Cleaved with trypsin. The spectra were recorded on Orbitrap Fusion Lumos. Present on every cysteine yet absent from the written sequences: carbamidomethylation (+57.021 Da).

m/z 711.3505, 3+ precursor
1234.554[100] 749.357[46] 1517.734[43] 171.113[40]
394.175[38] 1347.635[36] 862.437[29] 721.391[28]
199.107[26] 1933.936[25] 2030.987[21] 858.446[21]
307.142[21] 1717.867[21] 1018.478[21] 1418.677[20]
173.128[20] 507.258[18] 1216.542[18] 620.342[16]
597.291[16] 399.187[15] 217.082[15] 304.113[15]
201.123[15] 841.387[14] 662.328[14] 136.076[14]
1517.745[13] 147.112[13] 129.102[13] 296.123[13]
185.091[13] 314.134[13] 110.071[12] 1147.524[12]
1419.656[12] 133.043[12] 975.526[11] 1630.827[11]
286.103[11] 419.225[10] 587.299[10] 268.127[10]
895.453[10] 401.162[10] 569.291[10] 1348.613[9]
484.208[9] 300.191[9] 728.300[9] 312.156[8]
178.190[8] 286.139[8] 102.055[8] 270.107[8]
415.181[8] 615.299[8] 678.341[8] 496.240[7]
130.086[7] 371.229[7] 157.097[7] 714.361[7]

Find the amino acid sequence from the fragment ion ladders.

The precursor's neutral mass is 2131.030 Da, given m/z 711.3505 and charge 3+.

From a start of water plus a proton (19.018), the y ions read from the C-terminal end:
y1 147.112: +128.094 = K
y2 307.142: +160.030 = C(+57.02)
y3 394.175: +87.033 = S
y4 507.258: +113.083 = L/I
y5 620.342: +113.084 = L/I
y6 721.391: +101.049 = T
y7 858.446: +137.055 = H
y8 1018.478: +160.032 = C(+57.02)
y9 1147.524: +129.046 = E
y10 1234.554: +87.030 = S
y11 1347.635: +113.081 = L/I
y12 1418.677: +71.042 = A
y13 1517.745: +99.068 = V
y14 1630.827: +113.082 = L/I
y15 1717.867: +87.040 = S
y17 1933.936: +216.069 = a gap that could be D + T, or E + S
y18 2030.987: +97.051 = P
From the last y ion up to MH+: 101.05 = T

For the b series, read from the N-terminus and start from a proton (1.007):
b2 199.107: +198.100 = a gap that could be P + T
b3 286.139: +87.032 = S
b4 415.181: +129.042 = E
b6 615.299: +200.118 = a gap that could be L/I + S, or T + V
b7 714.361: +99.062 = V

TPSESIVAISECHTLLSCK is the matched peptide, and its calculated mass is 2131.029 Da. The masses do not tell L from I, so that choice is not read from the ladders.

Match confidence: high
Peak assignments: y10 (1234.554) | a2 (171.113) | y3 (394.175) | y11 (1347.635) | y6 (721.391) | b2 (199.107) | y17 (1933.936) | y18 (2030.987) | y7 (858.446) | y2 (307.142) | y15 (1717.867) | y8 (1018.478) | y12 (1418.677) | int. SI-CO (173.128) | y4 (507.258) | y10-H2O (1216.542) | y5 (620.342) | b6-H2O (597.291) | int. SE (217.082) | int. SES (304.113) | int. SI (201.123) | y13 (1517.745) | y1 (147.112) | y1-H2O (129.102) | int. PSE-H2O (296.123) | int. PS (185.091) | int. PSE (314.134) | imm H (110.071) | y9 (1147.524) | imm C(cam) (133.043) | y14 (1630.827) | int. SES-H2O (286.103) | a6 (587.299) | b3-H2O (268.127) | b5-H2O (484.208) | int. SIV (300.191) | b3 (286.139) | imm E (102.055) | b4 (415.181) | b6 (615.299) | y1-NH3 (130.086) | int. SIVA (371.229) | int. PS-CO (157.097) | b7 (714.361)